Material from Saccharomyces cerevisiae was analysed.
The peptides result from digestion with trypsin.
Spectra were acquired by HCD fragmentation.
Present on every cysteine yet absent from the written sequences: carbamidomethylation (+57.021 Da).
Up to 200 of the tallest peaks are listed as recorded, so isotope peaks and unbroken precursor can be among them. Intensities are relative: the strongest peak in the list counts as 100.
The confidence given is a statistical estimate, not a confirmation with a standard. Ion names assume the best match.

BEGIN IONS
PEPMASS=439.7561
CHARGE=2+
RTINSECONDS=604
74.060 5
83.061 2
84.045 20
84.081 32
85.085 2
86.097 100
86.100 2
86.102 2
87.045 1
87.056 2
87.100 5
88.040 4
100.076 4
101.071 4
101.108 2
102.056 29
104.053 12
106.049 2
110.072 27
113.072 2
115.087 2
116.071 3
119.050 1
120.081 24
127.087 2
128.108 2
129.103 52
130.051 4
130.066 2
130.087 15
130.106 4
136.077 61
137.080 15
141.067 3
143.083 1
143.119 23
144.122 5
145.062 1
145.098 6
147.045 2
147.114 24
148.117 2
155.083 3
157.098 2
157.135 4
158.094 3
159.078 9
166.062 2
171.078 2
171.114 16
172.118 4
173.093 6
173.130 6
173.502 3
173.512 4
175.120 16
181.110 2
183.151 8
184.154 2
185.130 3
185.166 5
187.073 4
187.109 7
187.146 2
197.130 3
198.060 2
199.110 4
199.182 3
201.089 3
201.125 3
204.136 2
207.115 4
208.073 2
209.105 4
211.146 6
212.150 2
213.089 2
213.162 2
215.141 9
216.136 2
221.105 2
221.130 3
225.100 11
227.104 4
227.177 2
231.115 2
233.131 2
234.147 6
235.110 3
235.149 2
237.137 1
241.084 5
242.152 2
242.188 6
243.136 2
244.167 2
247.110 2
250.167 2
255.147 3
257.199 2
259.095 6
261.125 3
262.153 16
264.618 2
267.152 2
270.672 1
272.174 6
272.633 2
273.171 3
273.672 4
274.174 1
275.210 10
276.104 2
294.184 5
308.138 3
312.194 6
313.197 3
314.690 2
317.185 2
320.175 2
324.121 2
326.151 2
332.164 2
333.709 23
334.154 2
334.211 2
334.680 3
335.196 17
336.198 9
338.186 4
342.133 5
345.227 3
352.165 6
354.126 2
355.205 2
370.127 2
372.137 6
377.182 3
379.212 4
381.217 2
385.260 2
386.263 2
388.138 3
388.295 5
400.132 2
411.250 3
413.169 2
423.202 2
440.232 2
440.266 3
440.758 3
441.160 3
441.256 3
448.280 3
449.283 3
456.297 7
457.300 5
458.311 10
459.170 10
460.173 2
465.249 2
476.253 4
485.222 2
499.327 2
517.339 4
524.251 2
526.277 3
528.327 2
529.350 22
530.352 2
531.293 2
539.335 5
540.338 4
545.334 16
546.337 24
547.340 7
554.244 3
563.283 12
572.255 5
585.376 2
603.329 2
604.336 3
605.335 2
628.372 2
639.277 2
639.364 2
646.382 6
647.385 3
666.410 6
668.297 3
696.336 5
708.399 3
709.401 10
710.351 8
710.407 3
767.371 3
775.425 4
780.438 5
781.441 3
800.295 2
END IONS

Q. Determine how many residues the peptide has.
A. The peptide is 8 residues long.

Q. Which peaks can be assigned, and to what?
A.
147.114,y1
234.147,y2
335.196,y3
448.280,y4
545.334,y5
273.171,y5(2+)
708.399,y6
171.114,b2
129.103,y1-H2O
130.087,y1-NH3
216.136,y2-H2O
317.185,y3-H2O
381.217,y7-H2O(2+)
143.119,a2
294.184,internal-PIT-H2O
312.194,internal-PIT
332.164,internal-AYP
74.060,immonium T
84.081,immonium K-NH3
86.097,immonium L/I
101.108,immonium K
136.077,immonium Y
85.085,immonium K-NH3 iso1
137.080,immonium Y iso1
144.122,a2 iso1
148.117,y1 iso1
172.118,b2 iso1
235.149,y2 iso1

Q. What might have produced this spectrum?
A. VAYPITSK
Estimated confidence: 99%